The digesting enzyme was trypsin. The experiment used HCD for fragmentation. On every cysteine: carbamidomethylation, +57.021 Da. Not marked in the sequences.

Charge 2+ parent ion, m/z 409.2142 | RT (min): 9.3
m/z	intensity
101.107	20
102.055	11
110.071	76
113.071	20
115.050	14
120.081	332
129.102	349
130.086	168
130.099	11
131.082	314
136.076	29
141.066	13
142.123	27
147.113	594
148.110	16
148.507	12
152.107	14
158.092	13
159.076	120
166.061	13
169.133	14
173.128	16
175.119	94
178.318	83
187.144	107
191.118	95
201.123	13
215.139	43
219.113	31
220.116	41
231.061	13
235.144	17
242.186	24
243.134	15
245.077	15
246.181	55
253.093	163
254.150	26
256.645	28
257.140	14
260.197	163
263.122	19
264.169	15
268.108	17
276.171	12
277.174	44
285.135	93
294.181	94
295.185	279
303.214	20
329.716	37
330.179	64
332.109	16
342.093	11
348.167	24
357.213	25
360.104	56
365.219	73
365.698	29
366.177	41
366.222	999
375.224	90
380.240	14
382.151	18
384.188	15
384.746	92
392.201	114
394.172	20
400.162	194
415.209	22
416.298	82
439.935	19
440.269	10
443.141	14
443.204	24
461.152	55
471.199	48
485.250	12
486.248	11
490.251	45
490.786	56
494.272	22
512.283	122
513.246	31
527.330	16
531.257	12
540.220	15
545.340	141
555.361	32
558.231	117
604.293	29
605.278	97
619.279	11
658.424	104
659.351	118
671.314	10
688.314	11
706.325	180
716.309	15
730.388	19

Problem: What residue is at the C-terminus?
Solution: It is lysine (K).

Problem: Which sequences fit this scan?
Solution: SAFHDLK (confidence 99%)

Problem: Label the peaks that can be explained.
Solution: 101.107 -> imm(K); 110.071 -> imm(H); 120.081 -> imm(F); 129.102 -> y1-H2O; 130.086 -> y1-NH3; 131.082 -> a2; 141.066 -> b2-H2O; 147.113 -> y1; 159.076 -> b2; 242.186 -> y2-H2O; 256.645 -> y4 2+; 260.197 -> y2; 330.179 -> y5 2+; 357.213 -> y3-H2O; 365.698 -> y6 2+; 366.177 -> internal HDL; 375.224 -> y3; 400.162 -> internal FHD; 415.209 -> a4; 443.204 -> b4; 471.199 -> internal AFHD; 494.272 -> y4-H2O; 512.283 -> y4; 513.246 -> internal FHDL; 540.220 -> b5-H2O; 558.231 -> b5; 659.351 -> y5; 671.314 -> b6; 730.388 -> y6

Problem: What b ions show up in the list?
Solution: b2, b4, b5 and b6.

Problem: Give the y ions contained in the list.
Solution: y1, y2, y3, y4, y5 and y6.

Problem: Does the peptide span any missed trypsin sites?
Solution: None.